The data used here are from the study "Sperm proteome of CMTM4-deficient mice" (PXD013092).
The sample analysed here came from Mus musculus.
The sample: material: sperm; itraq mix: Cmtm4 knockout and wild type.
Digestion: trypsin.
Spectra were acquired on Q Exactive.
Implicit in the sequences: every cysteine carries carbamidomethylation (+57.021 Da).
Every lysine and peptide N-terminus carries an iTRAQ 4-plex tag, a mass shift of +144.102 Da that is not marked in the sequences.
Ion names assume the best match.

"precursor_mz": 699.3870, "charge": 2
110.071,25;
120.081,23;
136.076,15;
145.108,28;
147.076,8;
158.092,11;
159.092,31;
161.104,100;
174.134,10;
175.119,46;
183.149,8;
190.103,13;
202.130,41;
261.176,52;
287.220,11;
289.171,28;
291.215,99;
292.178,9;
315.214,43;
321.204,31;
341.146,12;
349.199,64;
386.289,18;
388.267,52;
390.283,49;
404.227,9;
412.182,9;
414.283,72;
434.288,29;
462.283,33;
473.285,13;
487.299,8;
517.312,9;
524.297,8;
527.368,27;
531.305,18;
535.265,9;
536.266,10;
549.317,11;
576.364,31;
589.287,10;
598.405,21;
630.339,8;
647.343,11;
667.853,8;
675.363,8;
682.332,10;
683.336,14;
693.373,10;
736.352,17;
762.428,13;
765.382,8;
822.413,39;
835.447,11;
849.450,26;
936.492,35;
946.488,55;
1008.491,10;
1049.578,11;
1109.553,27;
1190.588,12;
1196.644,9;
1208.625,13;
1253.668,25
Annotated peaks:
* 291.215 = y1
* 390.283 = y2
* 576.364 = y3
* 762.428 = y5
* 936.492 = y7
* 1049.578 = y8
* 1196.644 = y9
* 202.130 = b1
* 349.199 = b2
* 462.283 = b3
* 549.317 = b4
* 693.373 = b6
* 822.413 = b7
* 1008.491 = b8
* 531.305 = b4-H2O
* 675.363 = b6-H2O
* 174.134 = a1
* 321.204 = a2
* 434.288 = a3
* 120.081 = imm. F
* 159.092 = imm. W
* 145.108 = whole tag
Candidate: GFLSSGEWVK
Match confidence: very strong
Elemental formula: C60[13C]6H100N14[15N]2O17; Calculated mass: 1396.7594 Da; Precursor error: +0.0 ppm; Intensity explained: 41%; Cleavages seen: 9 of 9; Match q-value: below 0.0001; Protein's organism: Mus musculus; Precursor neutral mass: 1396.759 Da; Order not shown by the fragments: none